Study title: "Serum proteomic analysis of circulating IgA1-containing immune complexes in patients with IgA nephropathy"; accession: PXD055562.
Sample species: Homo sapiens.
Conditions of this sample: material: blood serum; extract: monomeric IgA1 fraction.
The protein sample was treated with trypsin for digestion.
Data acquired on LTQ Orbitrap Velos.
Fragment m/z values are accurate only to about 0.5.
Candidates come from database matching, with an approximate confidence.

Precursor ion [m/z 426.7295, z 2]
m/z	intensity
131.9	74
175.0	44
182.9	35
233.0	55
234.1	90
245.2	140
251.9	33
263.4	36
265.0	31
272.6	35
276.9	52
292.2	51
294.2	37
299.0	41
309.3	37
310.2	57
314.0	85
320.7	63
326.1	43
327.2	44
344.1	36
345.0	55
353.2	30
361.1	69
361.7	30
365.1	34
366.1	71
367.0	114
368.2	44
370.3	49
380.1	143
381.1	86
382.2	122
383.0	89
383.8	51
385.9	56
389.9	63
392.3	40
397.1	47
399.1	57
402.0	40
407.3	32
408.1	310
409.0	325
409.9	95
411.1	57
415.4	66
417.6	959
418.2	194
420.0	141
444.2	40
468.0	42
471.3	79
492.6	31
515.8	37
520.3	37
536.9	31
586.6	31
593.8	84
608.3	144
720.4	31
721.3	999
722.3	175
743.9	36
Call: MLYGGRR
Chance of being right: 0.75
Observed mass: 851.444 Da
Interpreted peaks: y6 at 721.3; parent-H2O++ at 417.6; b3 at 408.1; y6 iso1 at 722.3; y5 at 608.3; a3 at 380.1; b2 at 245.2; y1 at 175.0